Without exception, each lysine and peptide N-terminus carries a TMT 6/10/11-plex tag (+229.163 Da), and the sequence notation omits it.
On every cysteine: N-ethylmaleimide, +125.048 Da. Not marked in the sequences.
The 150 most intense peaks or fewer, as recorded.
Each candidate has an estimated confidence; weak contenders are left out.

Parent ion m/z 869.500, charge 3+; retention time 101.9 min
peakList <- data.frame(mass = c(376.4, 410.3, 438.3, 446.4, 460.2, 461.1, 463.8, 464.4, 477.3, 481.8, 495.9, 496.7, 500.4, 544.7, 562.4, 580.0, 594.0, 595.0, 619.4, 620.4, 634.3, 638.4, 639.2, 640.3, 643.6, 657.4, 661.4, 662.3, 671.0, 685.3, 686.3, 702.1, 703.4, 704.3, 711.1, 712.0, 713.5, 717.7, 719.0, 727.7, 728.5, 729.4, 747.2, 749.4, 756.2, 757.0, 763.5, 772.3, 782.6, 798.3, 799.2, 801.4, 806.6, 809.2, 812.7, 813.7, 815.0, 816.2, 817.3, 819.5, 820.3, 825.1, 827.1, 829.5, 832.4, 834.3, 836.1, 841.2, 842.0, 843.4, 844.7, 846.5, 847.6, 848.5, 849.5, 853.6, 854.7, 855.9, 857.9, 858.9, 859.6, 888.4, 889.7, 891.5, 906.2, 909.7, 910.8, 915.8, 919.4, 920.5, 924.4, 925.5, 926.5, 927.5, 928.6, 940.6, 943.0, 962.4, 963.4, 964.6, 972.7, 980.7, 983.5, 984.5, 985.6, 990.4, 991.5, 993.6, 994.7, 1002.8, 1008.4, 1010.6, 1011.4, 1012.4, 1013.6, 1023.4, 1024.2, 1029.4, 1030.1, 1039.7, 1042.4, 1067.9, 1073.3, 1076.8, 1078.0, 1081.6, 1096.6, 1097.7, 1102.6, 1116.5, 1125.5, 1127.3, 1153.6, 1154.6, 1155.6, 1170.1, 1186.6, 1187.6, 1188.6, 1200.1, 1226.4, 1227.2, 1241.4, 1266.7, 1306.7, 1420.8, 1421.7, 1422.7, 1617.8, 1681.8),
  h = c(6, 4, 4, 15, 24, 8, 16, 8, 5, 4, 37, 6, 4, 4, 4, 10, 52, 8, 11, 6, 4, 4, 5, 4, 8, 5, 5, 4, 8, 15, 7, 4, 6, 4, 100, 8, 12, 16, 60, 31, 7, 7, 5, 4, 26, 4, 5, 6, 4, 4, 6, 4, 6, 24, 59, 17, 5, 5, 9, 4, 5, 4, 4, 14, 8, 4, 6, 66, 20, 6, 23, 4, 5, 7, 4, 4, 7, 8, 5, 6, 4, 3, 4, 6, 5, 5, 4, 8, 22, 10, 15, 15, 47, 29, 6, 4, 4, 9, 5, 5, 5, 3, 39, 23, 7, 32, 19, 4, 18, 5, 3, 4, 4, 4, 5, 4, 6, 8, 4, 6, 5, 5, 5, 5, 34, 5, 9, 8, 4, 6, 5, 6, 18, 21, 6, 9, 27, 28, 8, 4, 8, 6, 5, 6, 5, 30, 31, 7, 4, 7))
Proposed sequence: AVGCPHAPVPGLGLGPPLGWK - 0.99
Modified residues: only the fixed ones | Share of listed intensity explained: 54% | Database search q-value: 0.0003 | Protein match: Suppressor of tumorigenicity 7 protein-like (St7l, Q8K4P7) | Position in protein: 13-33 | Order not shown by the fragments: A1-G3, P5-H6, P8-V9, P10-G11, P17-L18, G19-K21
Peak labels: 619.4 y3, 829.5 y5, 926.5 y6, 463.8 y6^2, 983.5 y7, 1096.6 y8, 1153.6 y9, 1266.7 y10, 1420.8 y12, 711.1 y12^2, 809.2 y14^2, 844.7 y15^2, 717.7 y18^3, 685.3 b4, 919.4 b6, 460.2 b6^2, 990.4 b7, 495.9 b7^2, 1186.6 b9, 594.0 b9^2, 727.7 b12^2, 756.2 b13^2, 812.7 b14^2, 841.2 b15^2, 994.7 b18^2, 962.4 a7, 832.4 b15-18^2 or b15-17^2, 620.4 y3 13C, 686.3 b4 13C, 920.5 b6 13C, 927.5 y6 13C, 984.5 y7 13C, 991.5 b7 13C, 1097.7 y8 13C, 1421.7 y12 13C

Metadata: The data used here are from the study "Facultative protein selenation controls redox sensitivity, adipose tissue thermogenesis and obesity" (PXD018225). Organism: Mus musculus. The proteins were cleaved with trypsin. Instrument: LTQ Orbitrap Velos; fragmentation: CID. Low-resolution MS/MS; allow 0.5 m/z on fragment masses.